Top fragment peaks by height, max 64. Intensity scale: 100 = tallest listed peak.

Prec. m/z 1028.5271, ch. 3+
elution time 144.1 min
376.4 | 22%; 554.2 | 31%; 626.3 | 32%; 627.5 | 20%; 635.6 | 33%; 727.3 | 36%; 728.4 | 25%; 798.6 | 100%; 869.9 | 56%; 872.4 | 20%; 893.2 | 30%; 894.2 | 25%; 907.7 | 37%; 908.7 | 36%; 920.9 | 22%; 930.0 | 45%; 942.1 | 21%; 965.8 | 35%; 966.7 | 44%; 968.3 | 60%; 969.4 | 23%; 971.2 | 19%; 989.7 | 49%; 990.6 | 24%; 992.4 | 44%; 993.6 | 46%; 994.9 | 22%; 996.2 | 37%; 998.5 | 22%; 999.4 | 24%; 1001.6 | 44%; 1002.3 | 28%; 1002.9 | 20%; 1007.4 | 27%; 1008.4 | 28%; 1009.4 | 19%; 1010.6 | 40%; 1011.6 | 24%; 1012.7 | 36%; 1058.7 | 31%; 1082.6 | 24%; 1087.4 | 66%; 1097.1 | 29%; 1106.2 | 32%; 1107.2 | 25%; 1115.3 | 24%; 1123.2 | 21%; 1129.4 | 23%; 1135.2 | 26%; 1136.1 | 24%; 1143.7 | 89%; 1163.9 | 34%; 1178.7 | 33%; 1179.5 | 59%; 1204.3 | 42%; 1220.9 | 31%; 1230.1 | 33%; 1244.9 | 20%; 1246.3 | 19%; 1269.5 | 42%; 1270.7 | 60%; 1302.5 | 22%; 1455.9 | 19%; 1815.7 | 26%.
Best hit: [TMT6plex]-LHGGSLVVNYPFDDDEQGLATYSK[TMT6plex], probability 0.99
Molecular formula: C133[13C]8H213N31[15N]2O44; Explained intensity: 37%; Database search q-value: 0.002; Source protein: Carboxypeptidase D (CPD, O75976); Residues: 670-693; Protein's organism: Homo sapiens; Cleavage: one end was not made by the enzyme; Residues the ladder does not order: L1-V8, P11-D14, Y22-S23
Fragment matches: 1143.7: b19^2, 1087.4: b18^2, 968.3: y7, 1179.5: b20^2, 989.7: y15^2, 930.0: b15^2, 992.4: b8, 1269.5: b10, 907.7: y14^2, 727.3: y4, 635.6: b10^2, 626.3: y3, 1058.7: b17^2, 554.2: b9^2, 893.2: b7 or y6-18, 969.4: y7+i, 994.9: b16^2, 920.9: b15-18^2, 376.4: y1, 872.4: b14^2

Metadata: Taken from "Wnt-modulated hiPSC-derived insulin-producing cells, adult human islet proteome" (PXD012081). Organism: Homo sapiens. Conditions of this sample: run type: fraction series; material: hiPSC-derived pancreatic endocrine cells and adult pancreatic islets (mixed in TMT pool); extract: basic pH reversed-phase peptide fraction. Proteins were cut into peptides with trypsin. Setup: Orbitrap Fusion, CID. MS2 resolution: low (0.5 m/z tolerance).